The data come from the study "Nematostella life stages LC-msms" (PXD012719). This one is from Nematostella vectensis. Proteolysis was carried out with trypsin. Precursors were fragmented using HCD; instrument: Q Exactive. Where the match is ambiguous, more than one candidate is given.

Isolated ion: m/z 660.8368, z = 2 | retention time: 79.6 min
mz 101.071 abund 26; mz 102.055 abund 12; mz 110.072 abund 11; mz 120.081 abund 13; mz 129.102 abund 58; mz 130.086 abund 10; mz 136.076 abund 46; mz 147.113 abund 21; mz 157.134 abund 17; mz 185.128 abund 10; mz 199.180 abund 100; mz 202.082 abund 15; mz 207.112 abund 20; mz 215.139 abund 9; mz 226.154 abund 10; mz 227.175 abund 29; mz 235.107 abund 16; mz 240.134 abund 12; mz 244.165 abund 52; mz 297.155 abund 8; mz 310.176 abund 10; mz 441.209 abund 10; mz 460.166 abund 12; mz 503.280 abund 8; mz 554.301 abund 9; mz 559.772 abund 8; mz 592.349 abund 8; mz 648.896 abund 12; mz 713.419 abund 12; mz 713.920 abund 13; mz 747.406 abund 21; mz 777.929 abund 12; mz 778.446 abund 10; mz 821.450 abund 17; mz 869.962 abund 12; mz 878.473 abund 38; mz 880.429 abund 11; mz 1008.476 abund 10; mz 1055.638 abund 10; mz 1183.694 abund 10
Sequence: IAQQYYLMYK (confidence 99%)
Elemental formula: C63H93N13O16S; Monoisotopic mass: 1319.6584 Da; Protein: Proteasome subunit alpha type (NEMVEDRAFT_v1g165493, A7S263); Protein positions: 92-101; Protein's organism: Nematostella vectensis; Neutral mass: 1319.659 Da
Peak labels: {"101.071": "imm Q", "129.102": "y1-H2O", "130.086": "y1-NH3", "136.076": "imm Y", "147.113": "y1", "157.134": "a2", "185.128": "b2", "310.176": "y2", "554.301": "y4", "880.429": "y6"}